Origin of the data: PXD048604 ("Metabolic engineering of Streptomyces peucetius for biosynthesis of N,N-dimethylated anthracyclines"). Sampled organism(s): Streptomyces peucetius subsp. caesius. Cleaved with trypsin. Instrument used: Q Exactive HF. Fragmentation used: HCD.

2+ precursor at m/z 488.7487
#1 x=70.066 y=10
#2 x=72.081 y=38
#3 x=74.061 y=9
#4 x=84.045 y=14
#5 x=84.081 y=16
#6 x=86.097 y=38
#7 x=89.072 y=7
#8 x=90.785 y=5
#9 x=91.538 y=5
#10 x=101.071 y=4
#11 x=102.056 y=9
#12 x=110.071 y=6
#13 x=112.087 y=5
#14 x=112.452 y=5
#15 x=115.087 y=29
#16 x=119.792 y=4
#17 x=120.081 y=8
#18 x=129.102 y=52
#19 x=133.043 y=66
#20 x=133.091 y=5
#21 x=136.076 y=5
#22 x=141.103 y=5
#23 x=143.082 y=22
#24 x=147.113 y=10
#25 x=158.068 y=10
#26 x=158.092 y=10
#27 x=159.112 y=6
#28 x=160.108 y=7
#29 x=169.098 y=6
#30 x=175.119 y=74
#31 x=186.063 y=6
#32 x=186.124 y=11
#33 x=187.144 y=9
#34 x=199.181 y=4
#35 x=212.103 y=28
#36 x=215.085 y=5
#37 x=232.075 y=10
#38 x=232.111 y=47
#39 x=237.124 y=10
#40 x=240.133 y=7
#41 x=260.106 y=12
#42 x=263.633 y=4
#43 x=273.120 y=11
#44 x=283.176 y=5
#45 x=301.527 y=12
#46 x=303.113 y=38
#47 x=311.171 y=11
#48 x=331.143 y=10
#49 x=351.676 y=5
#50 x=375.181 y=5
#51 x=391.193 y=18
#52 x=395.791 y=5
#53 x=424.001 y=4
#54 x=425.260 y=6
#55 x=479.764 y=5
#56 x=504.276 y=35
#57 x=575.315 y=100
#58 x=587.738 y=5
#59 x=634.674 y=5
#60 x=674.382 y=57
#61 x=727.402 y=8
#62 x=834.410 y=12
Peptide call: AAC[Carbamidomethyl]VALTDR
Reliability: 0.99
Modifications: carbamidomethylation on C3
Formula: C39H69N13O14S
Mass error: +2.1 ppm
Intensity explained: 64%
Cleavages seen: 6 of 8
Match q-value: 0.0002
Source protein: Beta-lactamase family protein (OGH68_10790, A0ABY6I4M3)
Location: 240-248
Order not fixed by the main ion series: T7-D8
Peak labels:
72.081 → immonium V
74.061 → immonium T
86.097 → immonium L/I
112.087 → immonium R-NH3
115.087 → a2+
133.043 → immonium C(cam)
143.082 → b2+
158.092 → y1-NH3+
175.119 → y1+
232.075 → internal AC[Carbamidomethyl]
232.111 → internal C[Carbamidomethyl]V-CO
260.106 → internal C[Carbamidomethyl]V
273.120 → y2-NH3+
303.113 → b3+
331.143 → internal AC[Carbamidomethyl]V
391.193 → y3+
504.276 → y4+
575.315 → y5+
674.382 → y6+
834.410 → y7+